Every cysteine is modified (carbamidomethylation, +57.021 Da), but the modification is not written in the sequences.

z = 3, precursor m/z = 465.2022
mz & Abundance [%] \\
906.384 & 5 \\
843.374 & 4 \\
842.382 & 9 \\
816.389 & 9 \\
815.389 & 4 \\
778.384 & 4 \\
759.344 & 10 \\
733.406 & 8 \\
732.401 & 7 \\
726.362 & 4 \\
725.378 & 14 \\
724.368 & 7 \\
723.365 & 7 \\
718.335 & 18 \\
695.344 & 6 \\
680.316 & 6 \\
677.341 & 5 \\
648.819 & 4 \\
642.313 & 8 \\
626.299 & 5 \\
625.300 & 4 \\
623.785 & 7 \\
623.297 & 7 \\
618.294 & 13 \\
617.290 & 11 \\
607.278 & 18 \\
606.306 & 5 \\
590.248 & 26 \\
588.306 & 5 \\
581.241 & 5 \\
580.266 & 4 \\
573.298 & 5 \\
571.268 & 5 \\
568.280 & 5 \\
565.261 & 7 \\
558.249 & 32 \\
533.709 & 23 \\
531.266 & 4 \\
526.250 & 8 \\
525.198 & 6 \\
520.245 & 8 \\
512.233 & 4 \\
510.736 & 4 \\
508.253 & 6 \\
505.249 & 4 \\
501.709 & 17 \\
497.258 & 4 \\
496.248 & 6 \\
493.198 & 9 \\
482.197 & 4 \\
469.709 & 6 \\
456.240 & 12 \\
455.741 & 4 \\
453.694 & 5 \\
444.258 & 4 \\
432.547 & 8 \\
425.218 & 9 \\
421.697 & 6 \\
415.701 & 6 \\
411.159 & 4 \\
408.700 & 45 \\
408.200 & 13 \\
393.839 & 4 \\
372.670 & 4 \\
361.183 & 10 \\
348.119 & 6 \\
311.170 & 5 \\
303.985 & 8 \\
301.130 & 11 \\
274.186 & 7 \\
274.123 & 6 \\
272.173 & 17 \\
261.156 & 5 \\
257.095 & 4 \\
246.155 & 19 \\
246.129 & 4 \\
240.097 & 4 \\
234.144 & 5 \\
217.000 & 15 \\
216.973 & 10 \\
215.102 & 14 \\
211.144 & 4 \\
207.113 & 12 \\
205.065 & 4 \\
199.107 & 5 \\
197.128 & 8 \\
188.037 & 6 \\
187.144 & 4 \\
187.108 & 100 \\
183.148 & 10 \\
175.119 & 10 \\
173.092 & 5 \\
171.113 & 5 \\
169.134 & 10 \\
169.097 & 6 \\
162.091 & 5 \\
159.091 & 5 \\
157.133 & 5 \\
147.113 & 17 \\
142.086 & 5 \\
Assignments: 147.113: y1 +K; 565.261: y5; 759.344: y7 +GH; 906.384: y8 +M(+15.99); 453.694: y8^2+; 533.709: y9^2+ +C; 590.248: y10^2+ +L; 393.839: y10^3+; 215.102: b2 +DV; 695.344: y7-CH4SO; 842.382: y8-CH4SO; 421.697: y8-CH4SO^2+; 501.709: y9-CH4SO^2+; 525.198: y9-NH3^2+; 558.249: y10-CH4SO^2+; 581.241: y10-H2O^2+; 187.108: a2; 348.119: internal AEM(+15.99)
Ranked matches: {"DVLCM(+15.99)GHAEM(+15.99)AK": "near certain, 99%"}
PTMs: oxidation on M5 and oxidation on M10; Chemical formula: C55H92N16O20S3; Monoisotopic mass: 1392.5836 Da; Intensity explained: 33%; From protein: 6-phosphogluconate dehydrogenase, decarboxylating (PGD, A0A3S5ZPM3); Taxon: Bos taurus; Neutral mass: 1392.585 Da

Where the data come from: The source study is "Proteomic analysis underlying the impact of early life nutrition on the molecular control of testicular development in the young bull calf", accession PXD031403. Derived from Bos taurus. Sample conditions: material: testes parenchyma. Proteins were digested with trypsin. These are HCD spectra acquired on Q Exactive.